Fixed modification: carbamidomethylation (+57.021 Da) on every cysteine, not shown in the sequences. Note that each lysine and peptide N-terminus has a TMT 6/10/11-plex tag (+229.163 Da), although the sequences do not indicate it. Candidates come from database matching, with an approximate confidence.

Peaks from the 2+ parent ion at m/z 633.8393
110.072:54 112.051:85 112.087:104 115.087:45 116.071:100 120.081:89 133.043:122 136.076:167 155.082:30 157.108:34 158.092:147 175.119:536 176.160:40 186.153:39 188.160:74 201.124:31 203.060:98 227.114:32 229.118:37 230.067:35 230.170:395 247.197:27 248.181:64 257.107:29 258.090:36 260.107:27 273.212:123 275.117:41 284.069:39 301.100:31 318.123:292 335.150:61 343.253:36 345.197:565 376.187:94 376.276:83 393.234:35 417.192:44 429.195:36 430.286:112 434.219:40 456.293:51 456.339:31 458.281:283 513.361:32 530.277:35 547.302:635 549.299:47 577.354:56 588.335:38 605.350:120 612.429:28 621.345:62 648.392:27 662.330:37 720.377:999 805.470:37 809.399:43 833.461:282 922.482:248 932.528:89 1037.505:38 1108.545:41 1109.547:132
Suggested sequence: DLFDLVCR
Assignment confidence: 0.99
Close rivals: nothing close
Mods: only the fixed ones
Calculated mass: 1265.6641 Da
Bonds covered: 7 of 7
Protein match: Merlin (Nf2, P46662)
Location: 45-52
Species: Mus musculus
Order taken from the database: none
Matched peaks: 112.087 [Imm-R-NH3], 120.081 [Imm-F], 133.043 [Imm-C(cam)], 157.108 [y1-H2O], 158.092 [y1-NH3], 175.119 [y1], 201.124 [int. DL-CO], 229.118 [int. DL], 230.170 [cleaved tag], 260.107 [int. VC], 318.123 [y2-NH3], 335.150 [y2], 345.197 [b1], 376.187 [int. LFD], 417.192 [y3-NH3], 430.286 [a2], 434.219 [y3], 458.281 [b2], 530.277 [y4-NH3], 547.302 [y4], 577.354 [a3], 605.350 [b3], 662.330 [y5], 720.377 [b4], 805.470 [a5], 809.399 [y6], 833.461 [b5], 922.482 [y7], 932.528 [b6]

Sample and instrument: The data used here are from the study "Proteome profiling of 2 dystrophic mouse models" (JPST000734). Sample organism: Mus musculus. Sample details: strain: C57BL/6 background; material: tibialis anterior muscle; health: mixed: healthy and Duchenne muscular dystrophy models; multiplexed genotypes: wild type, mdx, mdx52 (3 mice each); fraction: IEF fraction 21. Digestion was done with trypsin. Instrument: Q Exactive; fragmentation: HCD.